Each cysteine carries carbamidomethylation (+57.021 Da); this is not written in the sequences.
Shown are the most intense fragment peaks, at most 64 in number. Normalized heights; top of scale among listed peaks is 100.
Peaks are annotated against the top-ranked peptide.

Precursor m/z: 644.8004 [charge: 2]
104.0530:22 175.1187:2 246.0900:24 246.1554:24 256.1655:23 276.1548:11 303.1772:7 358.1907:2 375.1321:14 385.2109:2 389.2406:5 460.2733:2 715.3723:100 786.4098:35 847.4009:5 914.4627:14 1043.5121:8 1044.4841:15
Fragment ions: 104.05 [immonium M]; 175.12 [y1]; 246.09 [b2]; 303.18 [y2]; 358.19 [y6^2]; 375.13 [b3]; 715.37 [y6]; 786.41 [y7]; 914.46 [y8]; 1043.51 [y9]
Interpretation: MNEQAPSVEQR
Confidence: near certain, 99%
PTMs: none
Molecular formula: C51H85N17O20S
Calculated monoisotopic mass: 1287.5877 Da
Precursor error: -1.2 ppm
Backbone bonds with an ion: 6 of 10
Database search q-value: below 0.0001
Protein match: Serine:H+ symport permease, threonine-insensitive (sdaC, Q88GX8)
Position in protein: 1-11
Neutral mass: 1287.586 Da
Order not shown by the fragments: M1-N2, P6-E9

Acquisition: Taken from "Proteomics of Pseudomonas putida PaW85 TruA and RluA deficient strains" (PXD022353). The specimen is from Pseudomonas putida KT2440. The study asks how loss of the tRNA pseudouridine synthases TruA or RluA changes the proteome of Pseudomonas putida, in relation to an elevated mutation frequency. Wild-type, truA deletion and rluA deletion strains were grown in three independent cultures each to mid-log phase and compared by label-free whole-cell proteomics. The sample: strain: PaW85 (KT2440 isogenic); material: whole cells; genotype: wild type; medium: M9 glucose + casamino acids; time: mid-log phase. Proteins were digested with trypsin. The mass spectrometer was LTQ Orbitrap XL.